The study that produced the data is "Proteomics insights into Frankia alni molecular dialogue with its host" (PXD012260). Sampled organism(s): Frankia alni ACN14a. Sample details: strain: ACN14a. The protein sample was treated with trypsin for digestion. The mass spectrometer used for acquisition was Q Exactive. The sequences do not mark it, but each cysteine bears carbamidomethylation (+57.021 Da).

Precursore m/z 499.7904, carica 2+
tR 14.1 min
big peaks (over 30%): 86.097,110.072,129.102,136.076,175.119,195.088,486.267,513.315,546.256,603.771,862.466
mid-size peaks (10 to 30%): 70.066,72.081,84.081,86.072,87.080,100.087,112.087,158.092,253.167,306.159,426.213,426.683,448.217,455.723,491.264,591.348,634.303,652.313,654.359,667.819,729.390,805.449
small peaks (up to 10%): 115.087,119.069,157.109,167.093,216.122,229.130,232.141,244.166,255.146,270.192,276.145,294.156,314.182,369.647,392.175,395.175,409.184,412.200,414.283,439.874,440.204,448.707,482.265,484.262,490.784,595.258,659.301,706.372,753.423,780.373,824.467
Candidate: LRTDPAVAR 95%
PTMs: none | Molecular formula: C42H75N15O13 | Monoisotopic mass: 997.5669 Da | Error: -0.6 ppm | Share of listed intensity explained: 38% | Cleavages seen: 5 of 8 | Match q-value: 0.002
Assigned peaks: 175.119 [y1] | 513.315 [y5] | 729.390 [y7] | 270.192 [b2] | 486.267 [b4] | 654.359 [b6] | 753.423 [b7] | 824.467 [b8] | 157.109 [y1-H2O] | 158.092 [y1-NH3] | 229.130 [y2-NH3] | 306.159 [y6-NH3++] | 253.167 [b2-NH3] | 490.784 [parent-H2O++] | 70.066 [immonium P] | 72.081 [immonium V] | 86.097 [immonium L/I] | 112.087 [immonium R-NH3]
Likely also present: HGVDTTTIR, charge 2, m/z 500.26; its peaks: 195.088 [b2] | 294.156 [b3] | 409.184 [b4] | 591.348 [y5] | 706.372 [y6] | 862.466 [y8]